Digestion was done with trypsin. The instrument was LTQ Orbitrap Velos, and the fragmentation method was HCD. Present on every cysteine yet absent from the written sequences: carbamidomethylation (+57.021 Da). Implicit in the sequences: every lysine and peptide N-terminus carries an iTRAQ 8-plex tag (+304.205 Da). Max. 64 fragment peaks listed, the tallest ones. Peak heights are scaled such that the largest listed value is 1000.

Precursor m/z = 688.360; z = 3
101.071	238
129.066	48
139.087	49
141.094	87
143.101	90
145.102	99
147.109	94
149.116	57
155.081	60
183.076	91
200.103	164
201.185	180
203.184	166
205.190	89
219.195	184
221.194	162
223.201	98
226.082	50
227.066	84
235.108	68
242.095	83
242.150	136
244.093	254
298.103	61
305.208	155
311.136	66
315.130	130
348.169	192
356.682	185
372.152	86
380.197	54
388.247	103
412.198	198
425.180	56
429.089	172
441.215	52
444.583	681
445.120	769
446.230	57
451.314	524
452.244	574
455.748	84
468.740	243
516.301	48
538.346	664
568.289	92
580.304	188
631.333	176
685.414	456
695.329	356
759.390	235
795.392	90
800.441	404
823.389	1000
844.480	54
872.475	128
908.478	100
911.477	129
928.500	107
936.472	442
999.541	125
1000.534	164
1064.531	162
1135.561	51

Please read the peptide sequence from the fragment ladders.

In neutral form, the 3+ precursor at m/z 688.360 has a mass of 2062.058 Da.

From a start of water plus a proton (19.018), the y ions read from the C-terminal end:
y1 451.314: +432.296 = K(+304.21)
y2 538.346: +87.032 = S
y3 685.414: +147.068 = F
y4 800.441: +115.027 = D
y5 928.500: +128.059 = Q
y6 999.541: +71.041 = A
From the final y ion to the whole peptide (MH+): 1063.52 = an unassigned stretch

Take a proton (1.007) as the start and read the b series from the N-terminus:
b1 452.244: +451.237 = M(+15.99) with the terminal +304.21
b2 580.304: +128.060 = Q
b3 695.329: +115.025 = D
b4 823.389: +128.060 = Q
b5 936.472: +113.083 = L/I
b6 1064.531: +128.059 = Q
b7 1135.561: +71.030 = A

The assignment is M(+15.99)QDQLQAQDFSK, and calculation gives its mass as 2062.061 Da. The masses do not tell L from I, so that choice is not read from the ladders.

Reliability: 99%
What each peak is:
451.31: y1
538.35: y2
685.41: y3
800.44: y4
928.50: y5
999.54: y6
452.24: b1
580.30: b2
695.33: b3
823.39: b4
936.47: b5
1064.53: b6
1135.56: b7
911.48: y5-NH3
455.75: y5-H2O 2+
516.30: b2-CH4SO
631.33: b3-CH4SO
759.39: b4-CH4SO
872.48: b5-CH4SO
1000.53: b6-CH4SO
795.39: a4
908.48: a5
200.10: internal-QA
235.11: internal-FS
242.15: internal-QL
244.09: internal-QD
315.13: internal-AQD
372.15: internal-QDQ
101.07: Imm-Q
305.21: intact tag